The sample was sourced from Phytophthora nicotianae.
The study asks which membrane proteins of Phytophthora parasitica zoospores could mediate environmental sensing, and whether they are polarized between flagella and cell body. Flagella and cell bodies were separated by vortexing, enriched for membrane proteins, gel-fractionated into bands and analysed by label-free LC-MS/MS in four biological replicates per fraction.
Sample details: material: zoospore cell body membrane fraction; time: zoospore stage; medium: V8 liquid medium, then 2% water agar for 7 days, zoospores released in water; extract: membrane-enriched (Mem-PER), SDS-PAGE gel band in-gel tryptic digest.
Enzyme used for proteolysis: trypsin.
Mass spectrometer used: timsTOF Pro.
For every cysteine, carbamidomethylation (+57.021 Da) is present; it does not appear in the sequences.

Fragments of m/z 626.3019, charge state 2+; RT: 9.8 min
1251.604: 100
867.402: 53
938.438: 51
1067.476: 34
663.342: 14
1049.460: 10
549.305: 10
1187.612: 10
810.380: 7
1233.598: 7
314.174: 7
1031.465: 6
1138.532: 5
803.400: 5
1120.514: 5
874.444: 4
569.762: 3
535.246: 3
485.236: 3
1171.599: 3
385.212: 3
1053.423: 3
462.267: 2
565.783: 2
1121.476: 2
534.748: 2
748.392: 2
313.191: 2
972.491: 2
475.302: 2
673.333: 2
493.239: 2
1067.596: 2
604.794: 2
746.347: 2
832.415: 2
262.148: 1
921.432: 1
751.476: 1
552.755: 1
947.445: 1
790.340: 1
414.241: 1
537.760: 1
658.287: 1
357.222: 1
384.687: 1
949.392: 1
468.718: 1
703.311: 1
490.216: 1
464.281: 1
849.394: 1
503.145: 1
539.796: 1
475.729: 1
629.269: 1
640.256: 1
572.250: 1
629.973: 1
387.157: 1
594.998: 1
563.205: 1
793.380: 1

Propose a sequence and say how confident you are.
LAEAGM[Oxidation]NSSLSR (0.99)

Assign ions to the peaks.
262.15 [y2], 314.17 [b3], 357.22 [y3-H2O], 385.21 [b4], 462.27 [y4], 537.76 [y11-CH4SO(2+)], 549.31 [y5], 569.76 [y11(2+)], 663.34 [y6], 703.31 [b7], 790.34 [b8], 803.40 [y8-CH4SO], 810.38 [y7], 849.39 [y8-H2O], 867.40 [y8], 874.44 [y9-CH4SO], 938.44 [y9], 1049.46 [y10-H2O], 1067.48 [y10], 1120.51 [y11-H2O], 1121.48 [y11-NH3], 1138.53 [y11], 1251.60 [precursor]

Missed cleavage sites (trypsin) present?
The peptide contains none.

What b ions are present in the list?
b3, b4, b7 and b8.

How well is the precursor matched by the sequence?
The error is -2.6 ppm relative to the theoretical m/z of 626.3035.

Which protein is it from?
1,3-beta-glucan synthase (L914_15783, W2MQK8), residues 2588 to 2599 (shared; other genes: 2).